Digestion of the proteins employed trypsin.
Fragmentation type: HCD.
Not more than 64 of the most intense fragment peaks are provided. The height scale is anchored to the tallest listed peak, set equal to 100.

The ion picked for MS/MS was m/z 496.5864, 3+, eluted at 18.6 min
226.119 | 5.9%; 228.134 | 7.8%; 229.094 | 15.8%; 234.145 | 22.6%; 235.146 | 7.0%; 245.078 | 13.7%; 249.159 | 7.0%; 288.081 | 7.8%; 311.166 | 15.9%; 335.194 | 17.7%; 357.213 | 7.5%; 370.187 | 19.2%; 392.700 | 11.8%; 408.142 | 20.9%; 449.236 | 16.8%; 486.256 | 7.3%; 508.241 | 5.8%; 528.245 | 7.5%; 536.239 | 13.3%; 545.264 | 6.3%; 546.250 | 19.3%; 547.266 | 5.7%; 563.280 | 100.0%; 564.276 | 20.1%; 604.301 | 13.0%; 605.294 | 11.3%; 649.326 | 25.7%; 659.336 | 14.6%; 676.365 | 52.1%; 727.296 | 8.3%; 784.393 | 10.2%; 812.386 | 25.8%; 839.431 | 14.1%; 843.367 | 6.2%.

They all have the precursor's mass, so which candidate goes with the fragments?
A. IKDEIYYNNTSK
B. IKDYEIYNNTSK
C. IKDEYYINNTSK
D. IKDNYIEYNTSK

Candidate C. Counting the matched b and y ions gives 6 for A, 7 for B, 10 for C and 4 for D.

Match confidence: 0.99
What each peak is:
  228.13 IN internal
  229.09 NN internal
  234.15 y2
  245.08 DE internal
  335.19 y3
  357.21 b3
  408.14 DEY internal
  449.24 y4
  486.26 b4
  536.24 KDEY internal
  545.26 y5-18
  546.25 y5-17
  563.28 y5
  649.33 b5
  659.34 y6-17
  676.37 y6
  784.39 a6
  812.39 b6
  839.43 y7